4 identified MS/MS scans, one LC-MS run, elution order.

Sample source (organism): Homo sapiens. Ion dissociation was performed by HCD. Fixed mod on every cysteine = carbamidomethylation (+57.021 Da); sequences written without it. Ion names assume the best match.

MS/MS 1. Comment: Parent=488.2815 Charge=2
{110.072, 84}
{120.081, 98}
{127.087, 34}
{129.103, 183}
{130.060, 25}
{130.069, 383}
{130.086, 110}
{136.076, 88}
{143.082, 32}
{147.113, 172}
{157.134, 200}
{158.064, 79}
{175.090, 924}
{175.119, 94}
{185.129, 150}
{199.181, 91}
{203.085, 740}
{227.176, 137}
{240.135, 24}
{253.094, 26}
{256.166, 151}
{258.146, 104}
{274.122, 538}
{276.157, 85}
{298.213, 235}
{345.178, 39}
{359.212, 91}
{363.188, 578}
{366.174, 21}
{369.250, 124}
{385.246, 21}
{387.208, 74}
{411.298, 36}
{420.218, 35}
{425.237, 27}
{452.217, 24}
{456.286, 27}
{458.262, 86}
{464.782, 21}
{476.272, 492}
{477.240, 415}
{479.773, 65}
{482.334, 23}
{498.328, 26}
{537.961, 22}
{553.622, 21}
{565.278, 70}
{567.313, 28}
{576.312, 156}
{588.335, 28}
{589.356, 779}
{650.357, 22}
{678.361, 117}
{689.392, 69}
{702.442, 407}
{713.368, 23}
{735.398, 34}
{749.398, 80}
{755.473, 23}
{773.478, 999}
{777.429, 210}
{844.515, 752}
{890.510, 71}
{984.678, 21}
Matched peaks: 147.113 (y1 +K) | 276.157 (y2 +E) | 363.188 (y3 +S) | 476.272 (y4 +L) | 589.356 (y5 +I) | 702.442 (y6 +I) | 773.478 (y7 +A) | 844.515 (y8 +A) | 203.085 (b2 +MA) | 274.122 (b3 +A) | 387.208 (b4 +I) | 129.103 (y1-H2O) | 130.086 (y1-NH3) | 258.146 (y2-H2O) | 345.178 (y3-H2O) | 458.262 (y4-H2O) | 755.473 (y7-H2O) | 175.090 (a2) | 359.212 (a4) | 479.773 (prec-NH3^2) | 143.082 (int. AA) | 157.134 (int. AI-CO) | 185.129 (int. AI) | 199.181 (int. II-CO) | 227.176 (int. II) | 256.166 (int. AAI) | 298.213 (int. AII) | 369.250 (int. AAII) | 411.298 (int. AIIL)
Top candidate: MAAIILSEK
ID confidence: very high, 99%
Competing matches: -

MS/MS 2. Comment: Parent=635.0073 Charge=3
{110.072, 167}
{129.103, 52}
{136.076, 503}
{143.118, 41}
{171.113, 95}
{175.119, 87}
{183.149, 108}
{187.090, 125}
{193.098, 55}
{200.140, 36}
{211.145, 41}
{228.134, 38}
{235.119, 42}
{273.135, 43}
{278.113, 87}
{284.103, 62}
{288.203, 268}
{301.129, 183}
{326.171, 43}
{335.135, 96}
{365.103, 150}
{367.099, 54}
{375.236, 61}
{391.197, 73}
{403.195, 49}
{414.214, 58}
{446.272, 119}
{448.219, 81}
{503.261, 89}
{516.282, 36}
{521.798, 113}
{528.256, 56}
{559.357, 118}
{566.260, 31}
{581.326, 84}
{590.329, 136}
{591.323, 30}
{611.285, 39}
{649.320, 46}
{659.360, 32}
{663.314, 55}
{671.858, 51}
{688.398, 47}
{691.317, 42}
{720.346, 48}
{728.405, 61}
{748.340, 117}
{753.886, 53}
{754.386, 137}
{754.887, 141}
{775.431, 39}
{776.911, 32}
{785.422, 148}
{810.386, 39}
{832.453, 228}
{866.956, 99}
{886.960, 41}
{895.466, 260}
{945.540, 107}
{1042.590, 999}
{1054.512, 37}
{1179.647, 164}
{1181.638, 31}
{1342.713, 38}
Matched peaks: 175.119 (y1 +R) | 288.203 (y2 +I) | 375.236 (y3 +S) | 446.272 (y4 +A) | 559.357 (y5 +L) | 688.398 (y6 +E) | 775.431 (y7 +S) | 832.453 (y8 +G) | 945.540 (y9 +L) | 1042.590 (y10 +P) | 521.798 (y10^2) | 1179.647 (y11 +H) | 590.329 (y11^2) | 1342.713 (y12 +Y) | 671.858 (y12^2) | 728.405 (y13^2 +L) | 785.422 (y14^2 +N) | 866.956 (y15^2 +Y) | 895.466 (y16^2 +G) | 171.113 (b2 +LG) | 448.219 (b4 +YN) | 581.326 (y11-H2O^2) | 776.911 (y14-NH3^2) | 886.960 (y16-NH3^2) | 143.118 (a2) | 183.149 (int. PL-CO) | 200.140 (int. NL-CO) | 211.145 (int. PL) | 228.134 (int. NL) | 235.119 (int. HP) | 273.135 (int. YH-CO) | 278.113 (int. YN) | 301.129 (int. YH) | 335.135 (int. GYN) | 391.197 (int. YNL) | 414.214 (int. LYH) | 528.256 (int. NLYH) | 110.072 (immonium H) | 136.076 (immonium Y)
Top candidate: LGYNLYHPLGSELASIR
ID confidence: very high, 99%
Competing matches: -

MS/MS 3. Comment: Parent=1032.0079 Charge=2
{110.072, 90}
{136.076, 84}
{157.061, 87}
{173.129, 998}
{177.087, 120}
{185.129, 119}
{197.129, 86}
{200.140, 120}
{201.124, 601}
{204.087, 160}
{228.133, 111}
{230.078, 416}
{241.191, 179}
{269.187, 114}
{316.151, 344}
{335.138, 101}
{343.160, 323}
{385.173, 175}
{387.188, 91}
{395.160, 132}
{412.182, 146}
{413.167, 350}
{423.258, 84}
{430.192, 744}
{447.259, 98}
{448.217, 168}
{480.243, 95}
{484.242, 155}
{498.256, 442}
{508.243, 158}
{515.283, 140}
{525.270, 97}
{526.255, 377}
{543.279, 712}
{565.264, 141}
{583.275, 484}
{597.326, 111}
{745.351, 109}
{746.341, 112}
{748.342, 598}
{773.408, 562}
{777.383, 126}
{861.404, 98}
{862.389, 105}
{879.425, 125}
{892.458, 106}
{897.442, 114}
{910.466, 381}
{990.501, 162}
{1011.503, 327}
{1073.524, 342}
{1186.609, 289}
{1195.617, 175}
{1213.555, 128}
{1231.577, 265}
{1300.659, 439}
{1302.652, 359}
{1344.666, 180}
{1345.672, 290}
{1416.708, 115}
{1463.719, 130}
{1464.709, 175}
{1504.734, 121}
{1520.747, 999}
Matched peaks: 177.087 (y2 +AS) | 773.408 (y8) | 910.466 (y9 +H) | 1073.524 (y10 +Y) | 1186.609 (y11 +L) | 1300.659 (y12 +N) | 1463.719 (y13 +Y) | 1520.747 (y14 +G) | 201.124 (b2 +SL) | 316.151 (b3 +D) | 430.192 (b4 +N) | 543.279 (b5 +L) | 990.501 (b9) | 892.458 (y9-H2O) | 412.182 (b4-H2O) | 413.167 (b4-NH3) | 525.270 (b5-H2O) | 526.255 (b5-NH3) | 583.275 (b6-NH3) | 745.351 (b7-H2O) | 746.341 (b7-NH3) | 173.129 (a2) | 515.283 (a5) | 185.129 (int. LA) | 200.140 (int. NL-CO) | 228.133 (int. NL) | 230.078 (int. DN) | 335.138 (int. GYN) | 343.160 (int. LDN) | 387.188 (int. LGSE) | 448.217 (int. NLGY) | 484.242 (int. PLGSE) | 597.326 (int. PLGSEL) | 110.072 (immonium H) | 136.076 (immonium Y)
Top candidate: SLDNLGYNLYHPLGSELAS
ID confidence: very high, 99%
Competing matches: -

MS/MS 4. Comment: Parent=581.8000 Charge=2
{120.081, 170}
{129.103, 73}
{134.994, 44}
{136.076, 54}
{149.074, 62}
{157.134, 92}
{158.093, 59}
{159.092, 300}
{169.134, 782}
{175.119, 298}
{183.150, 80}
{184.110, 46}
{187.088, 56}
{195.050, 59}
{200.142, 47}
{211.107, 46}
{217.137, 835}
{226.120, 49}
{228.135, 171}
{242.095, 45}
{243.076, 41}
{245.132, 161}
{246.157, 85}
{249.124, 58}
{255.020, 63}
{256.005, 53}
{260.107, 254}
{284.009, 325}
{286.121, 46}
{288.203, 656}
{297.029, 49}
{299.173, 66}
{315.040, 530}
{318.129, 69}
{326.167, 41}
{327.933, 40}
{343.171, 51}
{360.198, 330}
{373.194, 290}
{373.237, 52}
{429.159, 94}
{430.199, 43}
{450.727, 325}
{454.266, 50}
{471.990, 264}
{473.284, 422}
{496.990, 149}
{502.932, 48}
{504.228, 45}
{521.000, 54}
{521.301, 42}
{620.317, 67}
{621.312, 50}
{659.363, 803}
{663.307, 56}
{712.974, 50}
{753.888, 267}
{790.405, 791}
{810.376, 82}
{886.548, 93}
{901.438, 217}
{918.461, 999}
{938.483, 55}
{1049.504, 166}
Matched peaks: 175.119 (y1 +R) | 246.157 (y2 +A) | 360.198 (y3 +N) | 473.284 (y4 +L) | 659.363 (y5 +W) | 790.405 (y6 +M) | 918.461 (y7 +Q) | 1049.504 (y8 +M) | 245.132 (b2 +IM) | 373.194 (b3 +Q) | 504.228 (b4 +M) | 158.093 (y1-NH3) | 343.171 (y3-NH3) | 901.438 (y7-NH3) | 217.137 (a2) | 228.135 (int. LN) | 260.107 (int. MQ) | 299.173 (int. LNA) | 318.129 (int. MW) | 159.092 (immonium W)
Top candidate: IMQMWLNAR
ID confidence: very high, 99%
Competing matches: -